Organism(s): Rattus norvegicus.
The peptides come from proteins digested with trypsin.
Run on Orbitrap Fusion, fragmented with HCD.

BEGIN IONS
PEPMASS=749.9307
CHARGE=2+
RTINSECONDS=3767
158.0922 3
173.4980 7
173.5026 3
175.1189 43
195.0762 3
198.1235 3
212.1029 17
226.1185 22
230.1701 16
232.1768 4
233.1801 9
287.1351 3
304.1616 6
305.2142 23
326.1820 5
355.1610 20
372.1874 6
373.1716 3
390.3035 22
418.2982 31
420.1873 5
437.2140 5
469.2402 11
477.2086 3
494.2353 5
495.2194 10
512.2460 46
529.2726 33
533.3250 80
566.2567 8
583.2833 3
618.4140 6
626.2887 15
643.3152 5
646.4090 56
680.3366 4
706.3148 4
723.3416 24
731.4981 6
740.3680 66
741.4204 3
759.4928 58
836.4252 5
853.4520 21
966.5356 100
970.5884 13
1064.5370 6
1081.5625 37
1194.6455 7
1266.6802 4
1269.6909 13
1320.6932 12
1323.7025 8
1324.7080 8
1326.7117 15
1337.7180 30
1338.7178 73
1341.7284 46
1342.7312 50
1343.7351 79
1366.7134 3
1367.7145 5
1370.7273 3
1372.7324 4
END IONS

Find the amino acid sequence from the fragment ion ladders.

The 2+ precursor at m/z 749.9307 corresponds to a neutral mass of 1497.847 Da.

The y ions, taken from the C-terminus, build up from water plus a proton (19.018):
y1 175.1189: +156.1011 = R
y2 304.1616: +129.0427 = E
y4 529.2726: +225.1110 = a gap that may be P + Q (this step gives no order)
y5 643.3152: +114.0426 = N
y6 740.3680: +97.0528 = P
y7 853.4520: +113.0840 = L/I
y8 966.5356: +113.0836 = L/I
y9 1081.5625: +115.0269 = D
Last y -> MH+ (whole peptide): 417.29 = L/I with the terminal +304.21

The b ions, taken from the N-terminus, build up from a proton (1.007):
b1 418.2982: +417.2909 = L/I with the terminal +304.21
b2 533.3250: +115.0268 = D
b3 646.4090: +113.0840 = L/I
b4 759.4928: +113.0838 = L/I
b6 970.5884: +211.0956 = a gap that may be N + P (this step gives no order)

Putting the steps together: [TMTpro]-LDLLPN[225.1110]ER. This is not a full sequence. L is written for L/I.

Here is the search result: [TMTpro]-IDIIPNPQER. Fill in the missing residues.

225.1110 = PQ (calculated 225.111)
Calculated mass 1497.848 Da; observed 1497.847 Da.

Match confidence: 0.99
Labelled peaks: [(966.5356, "y8"), (533.3250, "b2"), (740.3680, "y6"), (759.4928, "b4"), (646.4090, "b3"), (512.2460, "y4-NH3"), (175.1189, "y1"), (1081.5625, "y9"), (529.2726, "y4"), (418.2982, "b1"), (723.3416, "y6-NH3"), (305.2142, "intact tag"), (390.3035, "a1"), (226.1185, "internal-PQ"), (853.4520, "y7"), (355.1610, "internal-PQE"), (212.1029, "internal-PN"), (626.2887, "y5-NH3"), (970.5884, "b6"), (566.2567, "internal-PNPQE"), (731.4981, "a4"), (304.1616, "y2"), (618.4140, "a3"), (1064.5370, "y9-NH3"), (437.2140, "internal-PNPQ"), (643.3152, "y5"), (836.4252, "y7-NH3"), (741.4204, "parent-NH3++"), (287.1351, "y2-NH3"), (198.1235, "internal-PQ-CO"), (158.0922, "y1-NH3")]